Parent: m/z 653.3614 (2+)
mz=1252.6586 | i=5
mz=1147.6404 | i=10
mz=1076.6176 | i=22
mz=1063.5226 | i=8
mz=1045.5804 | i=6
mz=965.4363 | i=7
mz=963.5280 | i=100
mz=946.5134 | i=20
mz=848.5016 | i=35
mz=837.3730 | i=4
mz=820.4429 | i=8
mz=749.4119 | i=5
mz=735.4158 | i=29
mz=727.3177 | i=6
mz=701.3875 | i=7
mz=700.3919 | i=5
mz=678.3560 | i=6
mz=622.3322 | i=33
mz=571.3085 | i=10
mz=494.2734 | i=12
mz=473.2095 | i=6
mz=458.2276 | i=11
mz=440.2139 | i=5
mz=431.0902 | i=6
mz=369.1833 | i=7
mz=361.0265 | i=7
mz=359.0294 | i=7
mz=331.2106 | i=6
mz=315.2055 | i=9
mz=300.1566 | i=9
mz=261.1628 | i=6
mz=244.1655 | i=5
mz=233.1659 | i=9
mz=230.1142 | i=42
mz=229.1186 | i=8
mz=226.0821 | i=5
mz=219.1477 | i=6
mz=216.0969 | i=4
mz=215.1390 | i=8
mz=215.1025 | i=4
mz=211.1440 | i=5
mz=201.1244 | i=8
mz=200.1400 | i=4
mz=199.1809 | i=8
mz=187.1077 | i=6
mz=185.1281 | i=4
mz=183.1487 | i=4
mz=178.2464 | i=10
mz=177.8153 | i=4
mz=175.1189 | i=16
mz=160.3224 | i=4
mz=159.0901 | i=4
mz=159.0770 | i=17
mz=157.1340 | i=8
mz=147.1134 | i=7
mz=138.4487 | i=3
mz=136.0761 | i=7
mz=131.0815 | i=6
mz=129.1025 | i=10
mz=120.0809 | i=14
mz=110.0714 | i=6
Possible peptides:
1. SAAIDLIQYGVR, firm, 99%
Modifications: none
Chemical formula: C58H96N16O18
Calculated monoisotopic mass: 1304.7089 Da
Share of listed intensity explained: 60%
Bond coverage: 9 of 11
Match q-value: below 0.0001
Protein: DeHydrogenases, Short chain (dhs-14, Q9N5G3)
Protein positions: 175-186
Precursor neutral mass: 1304.708 Da
Residues the ladder does not order: S1-A2, G10-V11
Interpreted peaks:
mz=1252.6586 | i=5 | id=unassigned
mz=1147.6404 | i=10 | id=y10
mz=1076.6176 | i=22 | id=y9
mz=1063.5226 | i=8 | id=unassigned
mz=1045.5804 | i=6 | id=unassigned
mz=965.4363 | i=7 | id=unassigned
mz=963.5280 | i=100 | id=y8
mz=946.5134 | i=20 | id=unassigned
mz=848.5016 | i=35 | id=y7
mz=837.3730 | i=4 | id=unassigned
mz=820.4429 | i=8 | id=unassigned
mz=749.4119 | i=5 | id=unassigned
mz=735.4158 | i=29 | id=y6
mz=727.3177 | i=6 | id=unassigned
mz=701.3875 | i=7 | id=unassigned
mz=700.3919 | i=5 | id=unassigned
mz=678.3560 | i=6 | id=unassigned
mz=622.3322 | i=33 | id=y5
mz=571.3085 | i=10 | id=b6
mz=494.2734 | i=12 | id=y4
mz=473.2095 | i=6 | id=unassigned
mz=458.2276 | i=11 | id=b5
mz=440.2139 | i=5 | id=b5-H2O
mz=431.0902 | i=6 | id=unassigned
mz=369.1833 | i=7 | id=unassigned
mz=361.0265 | i=7 | id=unassigned
mz=359.0294 | i=7 | id=unassigned
mz=331.2106 | i=6 | id=y3
mz=315.2055 | i=9 | id=unassigned
mz=300.1566 | i=9 | id=AID internal
mz=261.1628 | i=6 | id=unassigned
mz=244.1655 | i=5 | id=unassigned
mz=233.1659 | i=9 | id=unassigned
mz=230.1142 | i=42 | id=b3
mz=229.1186 | i=8 | id=ID internal
mz=226.0821 | i=5 | id=unassigned
mz=219.1477 | i=6 | id=unassigned
mz=216.0969 | i=4 | id=unassigned
mz=215.1390 | i=8 | id=unassigned
mz=215.1025 | i=4 | id=unassigned
mz=211.1440 | i=5 | id=unassigned
mz=201.1244 | i=8 | id=ID-CO internal
mz=200.1400 | i=4 | id=unassigned
mz=199.1809 | i=8 | id=unassigned
mz=187.1077 | i=6 | id=unassigned
mz=185.1281 | i=4 | id=AI internal
mz=183.1487 | i=4 | id=unassigned
mz=178.2464 | i=10 | id=unassigned
mz=177.8153 | i=4 | id=unassigned
mz=175.1189 | i=16 | id=y1
mz=160.3224 | i=4 | id=unassigned
mz=159.0901 | i=4 | id=unassigned
mz=159.0770 | i=17 | id=b2
mz=157.1340 | i=8 | id=AI-CO internal
mz=147.1134 | i=7 | id=unassigned
mz=138.4487 | i=3 | id=unassigned
mz=136.0761 | i=7 | id=immonium Y
mz=131.0815 | i=6 | id=a2
mz=129.1025 | i=10 | id=unassigned
mz=120.0809 | i=14 | id=unassigned
mz=110.0714 | i=6 | id=unassigned

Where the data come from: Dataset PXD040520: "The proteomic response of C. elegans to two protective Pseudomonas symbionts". Species: Caenorhabditis elegans. The proteins had been digested by trypsin. Tandem mass spectra were obtained on Orbitrap Fusion Lumos by means of HCD fragmentation.